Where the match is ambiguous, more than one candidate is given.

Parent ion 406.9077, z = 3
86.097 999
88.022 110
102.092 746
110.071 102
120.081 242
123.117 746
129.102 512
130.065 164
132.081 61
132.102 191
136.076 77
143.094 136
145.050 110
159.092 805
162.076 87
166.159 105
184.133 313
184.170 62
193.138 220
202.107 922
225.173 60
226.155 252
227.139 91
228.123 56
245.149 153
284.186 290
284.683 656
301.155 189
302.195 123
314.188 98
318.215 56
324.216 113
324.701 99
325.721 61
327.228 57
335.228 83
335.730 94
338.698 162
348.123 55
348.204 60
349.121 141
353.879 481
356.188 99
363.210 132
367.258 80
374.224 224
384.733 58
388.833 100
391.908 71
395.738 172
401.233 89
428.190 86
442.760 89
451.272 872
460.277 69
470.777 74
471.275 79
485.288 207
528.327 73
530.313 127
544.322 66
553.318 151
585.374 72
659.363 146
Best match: RRYLSPKWI (85%)
Modified residues: none
Calculated monoisotopic mass: 1217.7033 Da
Mass error: -1.7 ppm
Share of listed intensity explained: 26%
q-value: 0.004
Taxon: Homo sapiens
Residues whose order the peaks leave open: R1-S5, P6-K7
Peak labels: immonium L/I at 86.097, b7^2 at 451.272, immonium W at 159.092, y1 at 132.102, b5^2 at 338.698, b5-NH3 at 659.363, p-NH3^3 at 401.233, b7-NH3^2 at 442.760, immonium Y at 136.076, b8^2 at 544.322

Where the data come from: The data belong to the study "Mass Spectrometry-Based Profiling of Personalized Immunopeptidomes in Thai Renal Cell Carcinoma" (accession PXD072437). The sample originates from Homo sapiens. Immunopeptidomes of renal cell carcinoma tumours from 13 patients were profiled to find tumour-specific HLA class I ligands and neoantigens. Patient exome sequencing gave personalised protein databases. Peptides were identified by database search and de novo sequencing, and each tumour's peptides were fractionated and run as a fraction series. Sample details: material: kidney tumour tissue; clinical group: renal cell carcinoma; extract: HLA class I immunopeptides (W6/32 immunoprecipitation); fraction: 4. Keep in mind that nobody digested this sample with a protease before measuring it. Acquired on Q Exactive HF.